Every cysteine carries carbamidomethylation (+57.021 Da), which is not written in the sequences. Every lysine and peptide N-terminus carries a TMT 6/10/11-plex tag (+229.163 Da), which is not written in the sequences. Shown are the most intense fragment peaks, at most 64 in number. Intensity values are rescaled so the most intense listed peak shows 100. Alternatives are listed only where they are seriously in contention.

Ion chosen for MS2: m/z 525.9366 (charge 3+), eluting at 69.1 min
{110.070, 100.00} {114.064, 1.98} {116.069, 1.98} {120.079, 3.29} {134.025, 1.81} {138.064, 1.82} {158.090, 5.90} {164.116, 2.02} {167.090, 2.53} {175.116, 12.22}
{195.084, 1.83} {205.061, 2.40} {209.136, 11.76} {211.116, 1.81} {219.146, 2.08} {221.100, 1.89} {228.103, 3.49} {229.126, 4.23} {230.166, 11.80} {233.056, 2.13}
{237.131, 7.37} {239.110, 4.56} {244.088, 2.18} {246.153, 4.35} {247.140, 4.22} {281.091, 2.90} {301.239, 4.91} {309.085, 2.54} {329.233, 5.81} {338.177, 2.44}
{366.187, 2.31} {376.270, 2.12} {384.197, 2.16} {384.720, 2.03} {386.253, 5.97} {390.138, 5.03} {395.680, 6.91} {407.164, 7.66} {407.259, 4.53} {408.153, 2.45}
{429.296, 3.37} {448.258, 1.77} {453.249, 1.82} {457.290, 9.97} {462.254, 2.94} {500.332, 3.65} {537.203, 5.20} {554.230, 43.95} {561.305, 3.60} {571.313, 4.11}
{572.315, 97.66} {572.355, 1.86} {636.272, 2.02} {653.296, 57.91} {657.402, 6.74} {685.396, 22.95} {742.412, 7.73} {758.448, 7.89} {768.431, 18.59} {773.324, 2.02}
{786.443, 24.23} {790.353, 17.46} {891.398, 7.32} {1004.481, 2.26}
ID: no reliable match
Observed mass: 1574.788 Da

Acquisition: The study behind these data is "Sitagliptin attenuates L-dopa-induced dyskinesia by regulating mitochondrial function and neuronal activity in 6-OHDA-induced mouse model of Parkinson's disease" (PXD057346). This sample is of Mus musculus origin. Conditions of this sample: run type: fraction series; material: striatum; mixed conditions: vehicle + L-dopa and sitagliptin + L-dopa; fraction: fraction 03. Cleaved with trypsin. Instrument used: Orbitrap Exploris 240. Fragmentation used: HCD.